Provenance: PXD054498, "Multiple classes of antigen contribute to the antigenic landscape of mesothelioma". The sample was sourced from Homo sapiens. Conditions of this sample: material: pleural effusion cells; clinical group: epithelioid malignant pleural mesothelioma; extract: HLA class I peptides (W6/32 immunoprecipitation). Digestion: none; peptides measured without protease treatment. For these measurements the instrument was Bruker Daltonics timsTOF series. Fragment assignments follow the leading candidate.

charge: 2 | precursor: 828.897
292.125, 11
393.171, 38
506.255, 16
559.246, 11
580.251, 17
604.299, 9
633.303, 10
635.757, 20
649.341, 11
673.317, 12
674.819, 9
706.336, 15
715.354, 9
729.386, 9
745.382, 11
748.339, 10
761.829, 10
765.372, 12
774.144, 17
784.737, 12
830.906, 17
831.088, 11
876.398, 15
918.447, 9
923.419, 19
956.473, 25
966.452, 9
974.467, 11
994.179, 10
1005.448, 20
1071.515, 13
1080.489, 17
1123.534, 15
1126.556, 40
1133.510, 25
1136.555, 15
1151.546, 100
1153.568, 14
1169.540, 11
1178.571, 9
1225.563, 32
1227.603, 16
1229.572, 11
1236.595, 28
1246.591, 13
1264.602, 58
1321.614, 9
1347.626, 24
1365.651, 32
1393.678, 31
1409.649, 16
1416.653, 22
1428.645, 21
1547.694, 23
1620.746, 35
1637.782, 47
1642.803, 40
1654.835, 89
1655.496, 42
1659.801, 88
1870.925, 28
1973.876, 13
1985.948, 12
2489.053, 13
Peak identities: 292.125: y2, 393.171: y3, 506.255: y4, 633.303: y12++, 673.317: y6-H2O, 674.819: b13-NH3++, 706.336: y13-NH3++, 748.339: b7-NH3, 765.372: b7, 966.452: b9, 1080.489: b10, 1123.534: a11, 1133.510: b11-H2O, 1151.546: b11, 1178.571: y11, 1236.595: a12, 1246.591: b12-H2O, 1264.602: b12, 1347.626: b13-H2O, 1365.651: b13, 1428.645: y13
Plausible peptides:
- EVYSGKTNSNAITSW (0.99)
Monoisotopic mass: 1655.7791 Da | Explained intensity: 34% | Backbone bonds with an ion: 9 of 14 | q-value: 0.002 | Source protein: M-phase phosphoprotein 9 (MPHOSPH9, Q99550) | Residues: 283-297 | Taxon: Homo sapiens | Neutral mass: 1655.779 Da